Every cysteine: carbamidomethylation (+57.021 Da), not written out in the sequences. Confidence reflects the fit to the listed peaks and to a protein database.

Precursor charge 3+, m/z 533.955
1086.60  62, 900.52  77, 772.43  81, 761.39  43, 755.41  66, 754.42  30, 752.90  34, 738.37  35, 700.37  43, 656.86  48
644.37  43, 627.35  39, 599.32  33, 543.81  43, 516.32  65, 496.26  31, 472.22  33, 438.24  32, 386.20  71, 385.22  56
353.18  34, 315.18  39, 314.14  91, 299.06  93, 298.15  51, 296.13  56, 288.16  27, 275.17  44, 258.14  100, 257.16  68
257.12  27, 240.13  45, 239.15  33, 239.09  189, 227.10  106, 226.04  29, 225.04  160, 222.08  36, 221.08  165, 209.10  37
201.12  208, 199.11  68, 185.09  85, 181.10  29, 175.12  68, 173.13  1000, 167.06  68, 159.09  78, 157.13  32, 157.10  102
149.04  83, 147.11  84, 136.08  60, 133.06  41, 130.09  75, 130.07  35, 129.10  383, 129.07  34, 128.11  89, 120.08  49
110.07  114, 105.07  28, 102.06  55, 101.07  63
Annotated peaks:
147.11  y1 +K
275.17  y2 +Q
516.32  y4 +LQ
644.37  y5 +Q
772.43  y6 +Q
900.52  y7 +K
1086.60  y8 +W
543.81  y8 2+
656.86  y10 2+ +PE
438.24  y10 3+
700.37  y11 2+ +S
201.12  b2 +SI
288.16  b3 +S
599.32  b10 2+
129.10  y1-H2O
130.09  y1-NH3
257.16  y2-H2O
258.14  y2-NH3
385.22  y3-H2O
386.20  y3-NH3
627.35  y5-NH3
755.41  y6-NH3
173.13  a2
157.10  internal SP-CO
185.09  internal SP
199.11  internal PE-CO
227.10  internal PE
257.12  internal QQ
296.13  internal SPE-H2O
314.14  internal SPE
315.18  internal WK
101.07  immonium Q
102.06  immonium E
159.09  immonium W
Peptide: SISPEWKQQLQQK
ID confidence: 99%
Other possibilities: none in contention
PTMs: none | Elemental formula: C71H114N20O22 | Theoretical neutral mass: 1598.8417 Da | Explained intensity: 66% | Protein match: Unconventional myosin-Ic (MYO1C, O00159) | Residues: 862-874 | Taxon: Homo sapiens | Precursor neutral mass: 1598.843 Da

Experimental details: The sample material stems from Homo sapiens. Cells stimulated with interleukin 1-beta, fractionated into cytoplasmic protein fraction, digested for bottom-up proteomics; data-dependent acquisition on a Q Exactive orbitrap, MaxQuant label-free quantification. Sample details: material: primary fibroblasts; treatment: interleukin 1-beta; extract: cytoplasmic fraction; method: Q Exactive, data-dependent, label-free. Proteins were digested with trypsin. Fragmentation mode: HCD.